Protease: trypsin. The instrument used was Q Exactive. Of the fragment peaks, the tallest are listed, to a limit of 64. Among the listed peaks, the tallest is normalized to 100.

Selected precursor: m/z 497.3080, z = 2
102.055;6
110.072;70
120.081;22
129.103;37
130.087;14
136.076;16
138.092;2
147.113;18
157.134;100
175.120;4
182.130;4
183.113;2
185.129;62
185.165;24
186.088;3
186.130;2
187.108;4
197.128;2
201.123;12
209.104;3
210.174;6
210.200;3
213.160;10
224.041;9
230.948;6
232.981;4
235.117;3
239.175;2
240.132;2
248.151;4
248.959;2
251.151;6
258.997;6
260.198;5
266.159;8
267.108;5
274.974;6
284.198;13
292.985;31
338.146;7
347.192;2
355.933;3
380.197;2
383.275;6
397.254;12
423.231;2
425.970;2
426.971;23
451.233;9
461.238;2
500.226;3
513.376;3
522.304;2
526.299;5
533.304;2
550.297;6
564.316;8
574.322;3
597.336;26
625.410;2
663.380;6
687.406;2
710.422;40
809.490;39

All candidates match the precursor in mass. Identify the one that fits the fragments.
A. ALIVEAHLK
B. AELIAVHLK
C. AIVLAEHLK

(C)
Looking at matched b and y ions, we get 6 for A, 3 for B and 9 for C.

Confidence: near certain, 99%
Assignments: immonium E at 102.055 | immonium H at 110.072 | y1-H2O at 129.103 | y1-NH3 at 130.087 | y1 at 147.113 | a2 at 157.134 | b2 at 185.129 | internal IV-CO at 185.165 | b2 isotope at 186.130 | internal IV at 213.160 | internal HL at 251.151 | y2 at 260.198 | internal EH at 267.108 | b3 at 284.198 | internal AEH at 338.146 | y3 at 397.254 | internal LAEH at 451.233 | y4 at 526.299 | y5 at 597.336 | y6 at 710.422 | y7 at 809.490